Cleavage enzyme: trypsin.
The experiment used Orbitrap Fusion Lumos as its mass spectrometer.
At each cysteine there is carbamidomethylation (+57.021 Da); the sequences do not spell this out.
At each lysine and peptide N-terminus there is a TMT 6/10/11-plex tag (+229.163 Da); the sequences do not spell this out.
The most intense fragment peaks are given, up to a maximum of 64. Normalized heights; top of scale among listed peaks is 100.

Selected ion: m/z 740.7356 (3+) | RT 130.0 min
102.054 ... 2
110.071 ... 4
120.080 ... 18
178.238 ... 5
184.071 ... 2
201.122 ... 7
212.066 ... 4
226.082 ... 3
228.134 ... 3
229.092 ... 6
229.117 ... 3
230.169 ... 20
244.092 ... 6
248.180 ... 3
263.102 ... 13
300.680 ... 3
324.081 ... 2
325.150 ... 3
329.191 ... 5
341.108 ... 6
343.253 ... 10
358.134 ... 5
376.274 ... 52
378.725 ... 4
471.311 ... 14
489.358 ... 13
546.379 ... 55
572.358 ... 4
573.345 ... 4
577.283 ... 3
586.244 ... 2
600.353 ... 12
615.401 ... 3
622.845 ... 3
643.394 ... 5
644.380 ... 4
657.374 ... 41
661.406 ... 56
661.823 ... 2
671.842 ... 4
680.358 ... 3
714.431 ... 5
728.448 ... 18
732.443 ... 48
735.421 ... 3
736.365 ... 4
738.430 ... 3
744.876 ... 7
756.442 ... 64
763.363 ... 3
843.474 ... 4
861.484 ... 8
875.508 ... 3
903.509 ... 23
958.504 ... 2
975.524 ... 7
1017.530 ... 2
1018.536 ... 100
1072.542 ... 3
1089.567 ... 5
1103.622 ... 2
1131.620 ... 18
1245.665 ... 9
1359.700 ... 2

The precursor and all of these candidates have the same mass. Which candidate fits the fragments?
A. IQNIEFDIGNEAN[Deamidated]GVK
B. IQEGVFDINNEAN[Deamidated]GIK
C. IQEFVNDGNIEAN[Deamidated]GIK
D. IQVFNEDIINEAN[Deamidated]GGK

B
b and y ions matched in the spectrum: 6 for A, 18 for B, 10 for C and 3 for D.

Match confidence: confident
Fragment assignments: 376.27 (y1+) | 489.36 (y2+) | 546.38 (y3+) | 661.41 (y4+) | 732.44 (y5+) | 861.48 (y6+) | 975.52 (y7+) | 1089.57 (y8+) | 343.25 (b1+) | 471.31 (b2+) | 600.35 (b3+) | 657.37 (b4+) | 756.44 (b5+) | 903.51 (b6+) | 1018.54 (b7+) | 1131.62 (b8+) | 1245.67 (b9+) | 1359.70 (b10+) | 643.39 (y4-H2O+) | 644.38 (y4-NH3+) | 843.47 (y6-H2O+) | 958.50 (y7-NH3+) | 1072.54 (y8-NH3+) | 738.43 (b5-H2O+) | 572.36 (a3+) | 728.45 (a5+) | 1103.62 (a8+) | 201.12 (internal DI-CO) | 226.08 (internal NE-H2O) | 228.13 (internal IN) | 229.09 (internal NN) | 229.12 (internal DI) | 244.09 (internal NE) | 263.10 (internal FD) | 358.13 (internal NNE) | 102.05 (imm(E)) | 120.08 (imm(F)) | 230.17 (cleaved tag)